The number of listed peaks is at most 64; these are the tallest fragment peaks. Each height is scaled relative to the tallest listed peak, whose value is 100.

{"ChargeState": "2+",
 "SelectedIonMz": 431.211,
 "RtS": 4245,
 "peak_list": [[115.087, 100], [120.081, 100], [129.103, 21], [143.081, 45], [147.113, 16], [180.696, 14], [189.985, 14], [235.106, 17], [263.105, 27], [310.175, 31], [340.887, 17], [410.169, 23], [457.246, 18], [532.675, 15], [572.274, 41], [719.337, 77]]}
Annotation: 147.11 y1, 310.18 y2, 457.25 y3, 572.27 y4, 719.34 y5, 143.08 b2, 129.10 y1-H2O, 115.09 a2, 235.11 FD-CO internal, 263.11 FD internal, 410.17 FDF internal, 120.08 imm(F)
Sequence: AAFDFYK (secure)
Modified residues: none
Monoisotopic mass: 860.4069 Da
Explained intensity: 90%
Bond coverage: 5 of 6
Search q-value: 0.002
From protein: Carboxylic ester hydrolase (RvY_03940-1, A0A1D1UT99)
Position in protein: 398-404
Protein's organism: Ramazzottius varieornatus
Precursor neutral mass: 860.407 Da
Order not fixed by the main ion series: none

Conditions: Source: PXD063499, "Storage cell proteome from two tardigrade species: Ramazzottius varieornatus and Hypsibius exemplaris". The study covers Ramazzottius varieornatus and Hypsibius exemplaris. The sample: material: storage cells; treatment: starved 48 h. Cleavage enzyme: trypsin. Tandem mass spectra were obtained on Orbitrap Exploris 480 by means of HCD fragmentation.